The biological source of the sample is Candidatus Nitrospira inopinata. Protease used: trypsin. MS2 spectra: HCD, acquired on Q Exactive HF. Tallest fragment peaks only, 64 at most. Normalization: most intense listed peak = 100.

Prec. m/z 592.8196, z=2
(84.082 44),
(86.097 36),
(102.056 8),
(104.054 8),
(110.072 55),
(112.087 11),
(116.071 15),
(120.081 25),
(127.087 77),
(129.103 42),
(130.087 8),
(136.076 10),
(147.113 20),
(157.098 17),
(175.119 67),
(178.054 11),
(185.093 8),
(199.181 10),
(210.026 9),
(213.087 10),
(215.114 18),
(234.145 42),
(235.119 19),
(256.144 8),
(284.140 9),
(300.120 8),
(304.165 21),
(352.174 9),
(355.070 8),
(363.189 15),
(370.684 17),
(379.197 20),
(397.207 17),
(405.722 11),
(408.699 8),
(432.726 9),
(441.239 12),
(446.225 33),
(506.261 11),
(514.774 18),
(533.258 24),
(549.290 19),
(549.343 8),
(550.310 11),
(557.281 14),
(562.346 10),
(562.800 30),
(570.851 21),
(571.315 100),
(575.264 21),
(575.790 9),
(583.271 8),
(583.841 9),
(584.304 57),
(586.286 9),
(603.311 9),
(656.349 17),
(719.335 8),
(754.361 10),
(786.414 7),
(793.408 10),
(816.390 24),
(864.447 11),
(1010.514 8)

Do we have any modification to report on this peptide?
Yes. Modification list: carbamylation on the N-terminus.

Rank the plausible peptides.
  [Carbamyl]-LFAHVNRER	85%
  something else	15%

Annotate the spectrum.
86.097 imm. L/I; 102.056 imm. E; 110.072 imm. H; 112.087 imm. R-NH3; 120.081 imm. F; 129.103 a1; 157.098 b1; 175.119 y1; 304.165 b2; 363.189 b6 2+; 397.207 y6-NH3 2+; 405.722 y6 2+; 432.726 b7-NH3 2+; 441.239 b7 2+; 506.261 y8-NH3 2+; 514.774 y8 2+; 557.281 y4-NH3; 584.304 parent-NH3 2+; 656.349 y5-NH3; 793.408 y6-NH3; 864.447 b7-NH3; 1010.514 b8

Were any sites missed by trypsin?
1 left uncut: after R7.

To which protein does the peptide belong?
Multidrug efflux system protein (acrB, A0A0S4KMK0), residues 723 to 731.

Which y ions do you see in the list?
y1, y6 and y8.